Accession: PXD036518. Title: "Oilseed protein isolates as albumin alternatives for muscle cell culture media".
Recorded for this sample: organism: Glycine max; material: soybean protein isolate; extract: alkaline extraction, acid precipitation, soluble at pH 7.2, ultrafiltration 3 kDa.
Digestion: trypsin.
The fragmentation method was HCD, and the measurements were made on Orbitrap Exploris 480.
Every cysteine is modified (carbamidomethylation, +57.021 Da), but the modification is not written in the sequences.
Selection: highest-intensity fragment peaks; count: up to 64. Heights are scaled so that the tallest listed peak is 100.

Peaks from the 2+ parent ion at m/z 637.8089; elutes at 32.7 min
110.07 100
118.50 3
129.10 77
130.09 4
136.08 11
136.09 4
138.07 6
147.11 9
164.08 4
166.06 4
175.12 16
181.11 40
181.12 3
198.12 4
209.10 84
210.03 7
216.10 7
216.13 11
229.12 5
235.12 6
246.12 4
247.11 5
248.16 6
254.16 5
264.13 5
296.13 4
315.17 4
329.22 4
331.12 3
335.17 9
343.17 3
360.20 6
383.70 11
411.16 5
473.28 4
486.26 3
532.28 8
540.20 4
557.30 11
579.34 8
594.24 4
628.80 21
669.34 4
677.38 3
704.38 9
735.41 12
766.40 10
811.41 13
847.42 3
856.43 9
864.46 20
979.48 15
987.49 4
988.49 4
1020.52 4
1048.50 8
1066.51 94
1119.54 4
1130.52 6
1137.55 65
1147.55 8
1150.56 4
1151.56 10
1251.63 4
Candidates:
1. HASDEVYLGQR: 99%
Modifications: none
Molecular formula: C54H83N17O19
Calculated monoisotopic mass: 1273.6051 Da
Cleavages seen: 8 of 10
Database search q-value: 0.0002
Measured neutral mass: 1273.603 Da
Explained peaks:
110.07 100 immonium H
118.50 3 ?
129.10 77 ?
130.09 4 ?
136.08 11 immonium Y
136.09 4 ?
138.07 6 ?
147.11 9 ?
164.08 4 ?
166.06 4 ?
175.12 16 y(1)
181.11 40 a(2)
181.12 3 ?
198.12 4 ?
209.10 84 b(2)
210.03 7 ?
216.10 7 ?
216.13 11 ?
229.12 5 int(EV)
235.12 6 ?
246.12 4 ?
247.11 5 ?
248.16 6 ?
254.16 5 ?
264.13 5 ?
296.13 4 b(3)
315.17 4 ?
329.22 4 ?
331.12 3 ?
335.17 9 ?
343.17 3 y(3)-NH3
360.20 6 y(3)
383.70 11 ?
411.16 5 b(4)
473.28 4 y(4)
486.26 3 ?
532.28 8 ?
540.20 4 b(5)
557.30 11 ?
579.34 8 ?
594.24 4 ?
628.80 21 parent-H2O++
669.34 4 ?
677.38 3 ?
704.38 9 ?
735.41 12 y(6)
766.40 10 ?
811.41 13 ?
847.42 3 ?
856.43 9 ?
864.46 20 y(7)
979.48 15 y(8)
987.49 4 ?
988.49 4 ?
1020.52 4 ?
1048.50 8 y(9)-H2O
1066.51 94 y(9)
1119.54 4 y(10)-H2O
1130.52 6 ?
1137.55 65 y(10)
1147.55 8 ?
1150.56 4 ?
1151.56 10 ?
1251.63 4 ?